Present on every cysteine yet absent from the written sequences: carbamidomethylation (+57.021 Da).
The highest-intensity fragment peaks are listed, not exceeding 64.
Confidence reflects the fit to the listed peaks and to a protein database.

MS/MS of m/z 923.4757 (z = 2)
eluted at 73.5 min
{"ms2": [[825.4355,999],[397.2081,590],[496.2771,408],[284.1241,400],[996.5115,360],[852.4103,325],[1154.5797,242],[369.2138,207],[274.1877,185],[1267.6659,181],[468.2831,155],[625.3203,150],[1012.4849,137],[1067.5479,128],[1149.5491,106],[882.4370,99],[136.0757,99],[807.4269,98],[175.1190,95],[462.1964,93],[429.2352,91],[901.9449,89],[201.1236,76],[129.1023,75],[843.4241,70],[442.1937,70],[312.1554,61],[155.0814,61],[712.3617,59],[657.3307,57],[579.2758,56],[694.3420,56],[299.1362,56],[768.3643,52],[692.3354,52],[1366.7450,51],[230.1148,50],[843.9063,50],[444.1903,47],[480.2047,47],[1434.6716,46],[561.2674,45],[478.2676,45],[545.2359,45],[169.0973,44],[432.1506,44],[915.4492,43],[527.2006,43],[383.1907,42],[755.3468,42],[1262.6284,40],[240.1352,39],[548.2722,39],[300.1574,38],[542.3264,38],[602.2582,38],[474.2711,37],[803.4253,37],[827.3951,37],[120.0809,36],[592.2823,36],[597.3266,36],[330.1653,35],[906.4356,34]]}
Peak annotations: y1 +R 175.1190, y2 +V 274.1877, y6 657.3307, y9 +PLE 996.5115, y10 +A 1067.5479, y11 +S 1154.5797, y12 +L 1267.6659, y13 +V 1366.7450, b5 480.2047, b6 +V 579.2758, y7-H2O 768.3643, y8-NH3 882.4370, b5-H2O 462.1964, b6-H2O 561.2674, LEG internal 300.1574, PDV internal 312.1554, LSAP internal 369.2138, PLEG internal 397.2081, Y immonium 136.0757
Match: SAYSAVLSAPLEGNPDVR [very likely]
Matched intensity: 37%
Cleavages seen: 8 of 17
Observed mass: 1844.937 Da
Stretches of unproven order: S1-A5, P10-E12, G13-D16

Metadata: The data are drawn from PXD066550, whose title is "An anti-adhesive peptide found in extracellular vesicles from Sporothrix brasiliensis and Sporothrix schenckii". Derived from Sporothrix sp. Proteolytic enzyme: trypsin. Recorded with HCD fragmentation (instrument: Orbitrap Exploris 480).